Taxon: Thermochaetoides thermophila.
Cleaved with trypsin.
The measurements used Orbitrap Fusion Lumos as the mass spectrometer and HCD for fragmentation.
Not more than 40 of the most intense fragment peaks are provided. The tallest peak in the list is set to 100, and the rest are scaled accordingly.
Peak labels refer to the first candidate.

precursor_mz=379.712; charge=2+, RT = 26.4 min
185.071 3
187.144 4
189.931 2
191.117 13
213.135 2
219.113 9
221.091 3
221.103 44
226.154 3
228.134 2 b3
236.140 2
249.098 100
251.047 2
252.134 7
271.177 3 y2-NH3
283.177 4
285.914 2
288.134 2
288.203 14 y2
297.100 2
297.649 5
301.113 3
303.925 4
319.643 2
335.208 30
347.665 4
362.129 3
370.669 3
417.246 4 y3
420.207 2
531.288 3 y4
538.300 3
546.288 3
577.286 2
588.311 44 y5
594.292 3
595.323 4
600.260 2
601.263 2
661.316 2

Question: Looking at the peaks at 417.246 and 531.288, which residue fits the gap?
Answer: The peaks are 114.042 apart, matching asparagine (N) with residue mass 114.043.

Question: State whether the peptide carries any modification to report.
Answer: No modification to report.

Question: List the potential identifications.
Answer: GLGNELR
P(correct): 98%

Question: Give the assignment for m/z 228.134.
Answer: The signal at m/z 228.134 corresponds to b3, namely the first 3 residues (GLG), charge 1+.